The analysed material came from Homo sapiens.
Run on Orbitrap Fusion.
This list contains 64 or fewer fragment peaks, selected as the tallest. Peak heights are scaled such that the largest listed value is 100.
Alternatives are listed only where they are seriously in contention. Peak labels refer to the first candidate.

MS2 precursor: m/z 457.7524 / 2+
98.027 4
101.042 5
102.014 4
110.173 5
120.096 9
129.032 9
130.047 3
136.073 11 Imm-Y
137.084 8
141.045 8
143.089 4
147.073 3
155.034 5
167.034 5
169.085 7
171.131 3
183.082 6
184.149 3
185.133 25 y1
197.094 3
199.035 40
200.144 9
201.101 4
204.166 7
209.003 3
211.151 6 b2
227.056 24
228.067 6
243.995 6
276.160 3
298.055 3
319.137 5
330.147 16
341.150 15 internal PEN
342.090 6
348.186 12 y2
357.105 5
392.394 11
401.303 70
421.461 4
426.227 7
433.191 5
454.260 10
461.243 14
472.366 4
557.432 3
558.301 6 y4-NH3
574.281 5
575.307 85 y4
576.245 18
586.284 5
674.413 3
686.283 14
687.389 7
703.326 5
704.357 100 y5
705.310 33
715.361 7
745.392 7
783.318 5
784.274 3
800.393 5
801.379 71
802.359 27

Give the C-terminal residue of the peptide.
Arginine (R).

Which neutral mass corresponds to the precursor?
913.490 Da = 2 × (m/z − 1.00728).

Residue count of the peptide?
The peptide is 7 residues long.

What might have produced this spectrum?
IPENIYR[+10.0083] (secure)

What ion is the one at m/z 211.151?
For m/z 211.151, the assignment is b2: the first 2 residues (IP), charge 1+.

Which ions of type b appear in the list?
b2.

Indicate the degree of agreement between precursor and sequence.
Using the theoretical m/z of 457.7521, one obtains an error of +0.6 ppm.